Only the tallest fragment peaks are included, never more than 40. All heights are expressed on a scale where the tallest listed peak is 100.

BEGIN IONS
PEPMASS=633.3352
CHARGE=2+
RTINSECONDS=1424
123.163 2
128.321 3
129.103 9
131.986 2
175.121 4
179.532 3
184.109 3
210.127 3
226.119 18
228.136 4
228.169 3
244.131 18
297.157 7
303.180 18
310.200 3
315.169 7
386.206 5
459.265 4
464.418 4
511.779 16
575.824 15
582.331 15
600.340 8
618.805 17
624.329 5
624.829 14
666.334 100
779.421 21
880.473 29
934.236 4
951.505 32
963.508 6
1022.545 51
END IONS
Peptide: DKAATLPHEQR (confidence 99%)
Modified residues: none
Theoretical neutral mass: 1264.6524 Da
Error: +2.7 ppm
Share of listed intensity explained: 85%
Neutral mass: 1264.656 Da
Peaks accounted for: y1 at 175.121, b2-H2O at 226.119, b2 at 244.131, b3-H2O at 297.157, y2 at 303.180, b3 at 315.169, b4 at 386.206, y9++ at 511.779, y10++ at 575.824, b6-H2O at 582.331, b6 at 600.340, precursor-H2O++ at 624.329, precursor-NH3++ at 624.829, y5 at 666.334, y6 at 779.421, y7 at 880.473, y8 at 951.505, y9 at 1022.545

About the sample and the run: The specimen is from Homo sapiens. Digestion was done with trypsin. The fragments were produced by HCD.